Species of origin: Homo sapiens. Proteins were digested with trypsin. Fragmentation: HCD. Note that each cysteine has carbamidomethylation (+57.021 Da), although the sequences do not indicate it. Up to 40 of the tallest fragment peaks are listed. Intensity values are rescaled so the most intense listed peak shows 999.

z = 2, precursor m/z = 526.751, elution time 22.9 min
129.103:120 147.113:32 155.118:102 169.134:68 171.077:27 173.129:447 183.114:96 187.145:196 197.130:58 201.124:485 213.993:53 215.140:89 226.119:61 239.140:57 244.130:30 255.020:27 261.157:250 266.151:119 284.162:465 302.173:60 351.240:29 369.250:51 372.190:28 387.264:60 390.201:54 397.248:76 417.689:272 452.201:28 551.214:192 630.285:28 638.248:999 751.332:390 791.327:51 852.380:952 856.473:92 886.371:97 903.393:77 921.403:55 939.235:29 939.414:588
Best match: ISTLSCEN[+0.9840]K
Reliability: 0.99
Mods: deamidation on N8 | From protein: Interleukin-18 (IL18, Q14116) | Protein positions: 107-115
Matched peaks:
* 638.25 = y5
* 852.38 = y7
* 939.41 = y8
* 201.12 = b2
* 284.16 = b3-H2O
* 173.13 = a2
* 751.33 = y6
* 417.69 = y7-H2O(2+)
* 187.15 = int TL-CO
* 551.21 = y4
* 129.10 = y1-H2O
* 183.11 = b2-H2O
* 215.14 = int TL
* 397.25 = b4-H2O
* 302.17 = b3
* 197.13 = int TL-H2O
* 921.40 = y8-H2O
* 147.11 = y1
* 244.13 = y2-H2O